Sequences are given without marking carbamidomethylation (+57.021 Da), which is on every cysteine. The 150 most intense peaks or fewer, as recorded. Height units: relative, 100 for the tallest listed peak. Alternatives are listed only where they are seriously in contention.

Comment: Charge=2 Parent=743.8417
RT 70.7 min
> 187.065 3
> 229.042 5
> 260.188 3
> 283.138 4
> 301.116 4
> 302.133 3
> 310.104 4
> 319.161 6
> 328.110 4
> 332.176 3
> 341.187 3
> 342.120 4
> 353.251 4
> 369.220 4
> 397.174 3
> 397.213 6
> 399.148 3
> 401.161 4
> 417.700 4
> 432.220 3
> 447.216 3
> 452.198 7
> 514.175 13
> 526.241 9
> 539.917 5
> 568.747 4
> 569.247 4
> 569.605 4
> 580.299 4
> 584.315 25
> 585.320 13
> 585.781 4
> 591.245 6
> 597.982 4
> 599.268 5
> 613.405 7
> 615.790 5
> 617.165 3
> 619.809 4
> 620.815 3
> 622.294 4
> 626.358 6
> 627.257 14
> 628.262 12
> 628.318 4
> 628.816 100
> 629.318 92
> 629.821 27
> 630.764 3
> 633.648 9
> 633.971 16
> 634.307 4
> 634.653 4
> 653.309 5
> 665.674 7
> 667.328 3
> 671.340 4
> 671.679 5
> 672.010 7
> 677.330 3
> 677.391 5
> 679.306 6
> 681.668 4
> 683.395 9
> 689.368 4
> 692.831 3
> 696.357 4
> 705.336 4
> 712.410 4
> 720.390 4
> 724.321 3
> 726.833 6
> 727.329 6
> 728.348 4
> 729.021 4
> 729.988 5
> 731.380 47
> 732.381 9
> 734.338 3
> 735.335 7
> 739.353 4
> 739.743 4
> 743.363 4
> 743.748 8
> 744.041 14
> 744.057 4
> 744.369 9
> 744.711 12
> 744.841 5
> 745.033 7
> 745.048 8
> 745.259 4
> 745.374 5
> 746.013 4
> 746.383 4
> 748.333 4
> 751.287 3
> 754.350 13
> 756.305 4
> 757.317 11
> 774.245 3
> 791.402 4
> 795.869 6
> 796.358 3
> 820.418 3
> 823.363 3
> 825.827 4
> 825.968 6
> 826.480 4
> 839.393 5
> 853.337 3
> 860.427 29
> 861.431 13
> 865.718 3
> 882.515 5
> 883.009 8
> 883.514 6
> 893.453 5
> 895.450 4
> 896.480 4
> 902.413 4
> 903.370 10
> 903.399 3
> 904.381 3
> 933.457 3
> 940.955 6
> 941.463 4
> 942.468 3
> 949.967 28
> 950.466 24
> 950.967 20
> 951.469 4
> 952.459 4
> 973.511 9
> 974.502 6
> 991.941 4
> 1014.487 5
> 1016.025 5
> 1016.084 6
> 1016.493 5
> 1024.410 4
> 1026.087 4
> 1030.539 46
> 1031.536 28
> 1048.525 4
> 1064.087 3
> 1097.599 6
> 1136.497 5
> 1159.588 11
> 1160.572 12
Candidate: DDPEGLEFPWGPK (confidence 99%)
PTMs: none | Chemical formula: C69H95N15O22 | Mass error: -5.9 ppm | Backbone bonds with an ion: 7 of 12 | Protein match: Nucleoredoxin (NXN, Q6DKJ4) | Measured neutral mass: 1485.669 Da | Order not fixed by the main ion series: P9-K13
Fragment annotation:
310.10: b3-18
328.11: b3
399.15: internal-DPEG
514.18: b5
580.30: y10^2
584.32: y5
585.32: y5 M+1
599.27: a6
619.81: y11-18^2
627.26: b6
628.82: y11^2
629.32: y11^2 M+1
629.82: y11^2 M+2
677.33: y12-18^2
731.38: y6
732.38: y6 M+1
735.34: precursor-17^2
756.31: b7
860.43: y7
861.43: y7 M+1
903.37: b8
904.38: b8 M+1
973.51: y8
1030.54: y9
1031.54: y9 M+1
1159.59: y10

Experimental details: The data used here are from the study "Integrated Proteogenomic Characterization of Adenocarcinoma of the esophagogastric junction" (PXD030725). The sample material stems from Homo sapiens. Tissue ground under liquid nitrogen, lysed, TCA precipitated, trypsin digested; phosphopeptides enriched by IMAC; nanoElute reversed-phase gradient, timsTOF Pro in PASEF mode. Conditions of this sample: material: esophagogastric junction tissue. Digestion enzyme: trypsin.